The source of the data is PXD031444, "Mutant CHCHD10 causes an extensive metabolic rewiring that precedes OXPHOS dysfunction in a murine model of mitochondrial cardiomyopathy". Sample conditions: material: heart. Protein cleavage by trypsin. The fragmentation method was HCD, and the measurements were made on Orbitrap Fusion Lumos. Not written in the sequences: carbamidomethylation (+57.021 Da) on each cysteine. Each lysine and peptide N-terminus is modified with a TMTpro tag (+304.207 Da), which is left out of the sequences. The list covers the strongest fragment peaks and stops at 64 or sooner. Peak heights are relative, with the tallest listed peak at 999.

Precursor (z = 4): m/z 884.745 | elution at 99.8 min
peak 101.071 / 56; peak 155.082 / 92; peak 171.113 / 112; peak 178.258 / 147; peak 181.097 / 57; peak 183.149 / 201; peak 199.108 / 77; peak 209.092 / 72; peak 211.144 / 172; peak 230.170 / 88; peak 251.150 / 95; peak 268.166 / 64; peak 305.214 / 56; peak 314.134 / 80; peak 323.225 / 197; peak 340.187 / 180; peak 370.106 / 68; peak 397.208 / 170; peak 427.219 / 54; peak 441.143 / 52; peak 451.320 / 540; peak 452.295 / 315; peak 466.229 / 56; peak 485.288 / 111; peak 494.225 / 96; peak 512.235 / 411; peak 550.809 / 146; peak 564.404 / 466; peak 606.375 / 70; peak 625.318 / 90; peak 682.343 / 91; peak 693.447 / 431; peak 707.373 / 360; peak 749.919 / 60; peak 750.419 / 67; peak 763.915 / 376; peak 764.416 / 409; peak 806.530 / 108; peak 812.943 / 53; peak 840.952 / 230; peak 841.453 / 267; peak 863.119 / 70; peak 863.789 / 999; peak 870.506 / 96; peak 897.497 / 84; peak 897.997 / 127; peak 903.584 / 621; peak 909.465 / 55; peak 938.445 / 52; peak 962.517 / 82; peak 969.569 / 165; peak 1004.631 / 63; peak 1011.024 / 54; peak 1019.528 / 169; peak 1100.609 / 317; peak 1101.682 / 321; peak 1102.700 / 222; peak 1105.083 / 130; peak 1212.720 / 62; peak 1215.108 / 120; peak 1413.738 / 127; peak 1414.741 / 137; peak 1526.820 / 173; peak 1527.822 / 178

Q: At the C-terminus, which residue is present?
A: That is lysine (K).

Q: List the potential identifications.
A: IHISDVMPTDLPGLEDLGVQPTPLELK
Est. probability: 99%

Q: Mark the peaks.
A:
- y1, 451.320
- y2, 564.404
- y3, 693.447
- y4, 806.530
- y5, 903.584
- y5++, 452.295
- y6, 1004.631
- y7, 1101.682
- b5, 870.506
- b6, 969.569
- b6++, 485.288
- b7, 1100.609
- b7++, 550.809
- b10, 1413.738
- b10++, 707.373
- b11, 1526.820
- b11++, 763.915
- b13++, 840.952
- b14++, 897.497
- b16++, 1019.528
- y8-NH3, 1212.720
- y8-H2O++, 606.375
- int(PG), 155.082
- int(GL), 171.113
- int(PT-H2O), 181.097
- int(LP-CO), 183.149
- int(PT), 199.108
- int(LP), 211.144
- int(HI), 251.150
- int(LPG), 268.166
- int(PTD), 314.134
- int(PLE), 340.187
- int(PGLE), 397.208
- int(PTDL), 427.219
- int(PGLED), 512.235
- int(PGLEDL), 625.318
- Q immonium, 101.071
- cleaved tag, 305.214
- b11++ iso1, 764.416
- b13++ iso1, 841.453
- b14++ iso1, 897.997
- b10 iso1, 1414.741
- b11 iso1, 1527.822